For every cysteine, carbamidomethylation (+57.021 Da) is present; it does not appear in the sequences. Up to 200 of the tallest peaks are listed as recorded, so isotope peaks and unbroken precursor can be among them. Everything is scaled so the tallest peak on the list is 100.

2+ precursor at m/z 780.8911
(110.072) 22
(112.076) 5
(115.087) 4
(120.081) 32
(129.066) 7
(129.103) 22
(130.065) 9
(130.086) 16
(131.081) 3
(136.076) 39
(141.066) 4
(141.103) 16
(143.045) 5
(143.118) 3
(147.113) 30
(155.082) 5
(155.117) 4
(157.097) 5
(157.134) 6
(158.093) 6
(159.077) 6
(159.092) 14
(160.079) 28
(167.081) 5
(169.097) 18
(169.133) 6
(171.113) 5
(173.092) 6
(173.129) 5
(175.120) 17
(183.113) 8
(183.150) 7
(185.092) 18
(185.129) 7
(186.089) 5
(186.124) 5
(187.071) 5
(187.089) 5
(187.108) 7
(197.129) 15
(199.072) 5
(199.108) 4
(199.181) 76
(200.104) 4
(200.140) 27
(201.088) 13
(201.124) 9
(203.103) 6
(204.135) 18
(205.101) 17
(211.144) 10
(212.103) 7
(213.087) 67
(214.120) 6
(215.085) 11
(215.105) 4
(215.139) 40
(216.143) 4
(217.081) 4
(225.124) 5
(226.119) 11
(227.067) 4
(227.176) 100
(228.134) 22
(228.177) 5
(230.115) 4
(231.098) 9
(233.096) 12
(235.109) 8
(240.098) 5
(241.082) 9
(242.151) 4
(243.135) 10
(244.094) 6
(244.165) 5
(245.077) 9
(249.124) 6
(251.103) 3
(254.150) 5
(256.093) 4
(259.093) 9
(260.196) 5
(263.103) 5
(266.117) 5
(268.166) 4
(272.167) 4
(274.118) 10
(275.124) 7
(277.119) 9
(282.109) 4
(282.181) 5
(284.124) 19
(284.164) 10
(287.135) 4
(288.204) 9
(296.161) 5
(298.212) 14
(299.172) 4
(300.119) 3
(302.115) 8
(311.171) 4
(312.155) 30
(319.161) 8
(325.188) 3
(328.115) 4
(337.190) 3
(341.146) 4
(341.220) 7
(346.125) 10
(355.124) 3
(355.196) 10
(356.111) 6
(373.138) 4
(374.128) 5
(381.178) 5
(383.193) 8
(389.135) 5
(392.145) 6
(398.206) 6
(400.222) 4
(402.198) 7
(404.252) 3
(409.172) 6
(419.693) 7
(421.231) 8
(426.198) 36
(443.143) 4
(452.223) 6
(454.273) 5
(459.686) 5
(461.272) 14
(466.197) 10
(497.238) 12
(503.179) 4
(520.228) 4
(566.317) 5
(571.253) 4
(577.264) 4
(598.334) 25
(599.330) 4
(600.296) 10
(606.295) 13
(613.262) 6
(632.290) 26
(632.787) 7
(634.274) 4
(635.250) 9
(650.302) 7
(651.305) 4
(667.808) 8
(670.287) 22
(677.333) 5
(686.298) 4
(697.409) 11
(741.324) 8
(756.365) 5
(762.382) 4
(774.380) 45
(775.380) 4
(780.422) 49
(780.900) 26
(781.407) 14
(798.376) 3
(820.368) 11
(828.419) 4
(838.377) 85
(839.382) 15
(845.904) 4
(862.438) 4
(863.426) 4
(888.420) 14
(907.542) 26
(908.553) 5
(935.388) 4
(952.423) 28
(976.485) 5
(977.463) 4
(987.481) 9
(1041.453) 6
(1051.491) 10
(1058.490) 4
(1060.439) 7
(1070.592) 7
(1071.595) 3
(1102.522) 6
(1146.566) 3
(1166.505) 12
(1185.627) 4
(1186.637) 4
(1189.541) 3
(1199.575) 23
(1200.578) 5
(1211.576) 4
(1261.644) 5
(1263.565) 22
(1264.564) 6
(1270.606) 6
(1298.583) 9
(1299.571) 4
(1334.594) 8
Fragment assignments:
ion	m/z
Imm-F	120.08
y1-H2O	129.10
y1-NH3	130.09
y1	147.11
y2-H2O	186.12
y2-NH3	187.11
a2	199.18
y2	204.14
int PAG	226.12
b2	227.18
b2 13C	228.18
int LAP	282.18
int APD	284.12
b3	298.21
int VNP	311.17
int PDV	312.16
y3	319.16
int APDV	383.19
y4-CH4SO	402.20
y8^2+	419.69
int PDVN	426.20
y4	466.20
y5	613.26
y12^2+	632.29
y12^2+ 13C	632.79
int PAGFM[Oxidation]D	635.25
y13^2+	667.81
y6	670.29
y7	741.32
y8-CH4SO	774.38
y8-CH4SO 13C	775.38
y8-H2O	820.37
y8	838.38
y8 13C	839.38
y9-CH4SO	888.42
y9-NH3	935.39
y9	952.42
y10	1051.49
y11-CH4SO	1102.52
y11	1166.51
y12-CH4SO	1199.58
y12-CH4SO 13C	1200.58
y12	1263.57
y12 13C	1264.56
y13-CH4SO	1270.61
y13	1334.59
Peptide: LLAPDVNPAGFM[Oxidation]DGK (confidence 0.99)
Modified residues: oxidation on M12 | Precursor mass error: +1.5 ppm | Matched intensity: 40% | Bonds covered: 13 of 14 | From protein: Non-muscle myosin heavy chain II (nmy-2, Q22869) | Observed mass: 1559.768 Da | Stretches of unproven order: none

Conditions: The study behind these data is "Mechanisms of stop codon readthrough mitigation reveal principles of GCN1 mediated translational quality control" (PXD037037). Species in the dataset: Caenorhabditis elegans and Homo sapiens. Peptides were produced with trypsin as the protease. The instrument was Q Exactive HF, and the fragmentation method was HCD.